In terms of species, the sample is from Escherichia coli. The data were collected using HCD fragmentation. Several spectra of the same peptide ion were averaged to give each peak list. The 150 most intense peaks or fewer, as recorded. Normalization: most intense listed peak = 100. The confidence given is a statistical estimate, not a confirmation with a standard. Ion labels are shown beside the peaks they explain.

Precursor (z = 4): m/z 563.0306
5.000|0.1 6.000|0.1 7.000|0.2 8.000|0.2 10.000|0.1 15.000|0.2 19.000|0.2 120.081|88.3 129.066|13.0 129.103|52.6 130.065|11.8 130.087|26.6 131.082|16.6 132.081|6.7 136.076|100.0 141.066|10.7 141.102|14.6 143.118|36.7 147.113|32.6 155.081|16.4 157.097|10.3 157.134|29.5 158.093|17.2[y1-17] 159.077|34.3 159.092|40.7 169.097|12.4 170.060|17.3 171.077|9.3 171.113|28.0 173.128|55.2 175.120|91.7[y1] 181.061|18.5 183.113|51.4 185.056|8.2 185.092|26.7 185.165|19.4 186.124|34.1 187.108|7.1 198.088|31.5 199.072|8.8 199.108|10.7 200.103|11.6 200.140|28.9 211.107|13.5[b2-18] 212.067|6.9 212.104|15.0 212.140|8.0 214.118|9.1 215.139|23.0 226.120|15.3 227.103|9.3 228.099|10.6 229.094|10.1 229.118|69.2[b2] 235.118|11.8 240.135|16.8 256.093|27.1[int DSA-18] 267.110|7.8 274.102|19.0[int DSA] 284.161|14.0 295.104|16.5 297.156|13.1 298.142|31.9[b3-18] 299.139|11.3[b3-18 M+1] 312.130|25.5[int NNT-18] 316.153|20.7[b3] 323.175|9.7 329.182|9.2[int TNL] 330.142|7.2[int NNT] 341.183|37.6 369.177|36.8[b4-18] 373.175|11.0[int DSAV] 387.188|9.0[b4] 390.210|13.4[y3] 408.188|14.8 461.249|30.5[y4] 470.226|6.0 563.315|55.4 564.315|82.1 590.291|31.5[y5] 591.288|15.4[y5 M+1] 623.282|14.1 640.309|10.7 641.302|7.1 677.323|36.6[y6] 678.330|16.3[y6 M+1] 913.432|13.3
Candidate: LDSAVTNLNNTTTNLSEAQSR (strong, 90%)
Modified residues: none; Formula: C90H153N29O38; Theoretical neutral mass: 2248.0931 Da; Intensity explained: 29%; Bond coverage: 8 of 20; Protein: Flagellin (fliC, P04949); Species: Escherichia coli; Residues whose order the peaks leave open: L1-D2, V5-L15, Q19-S20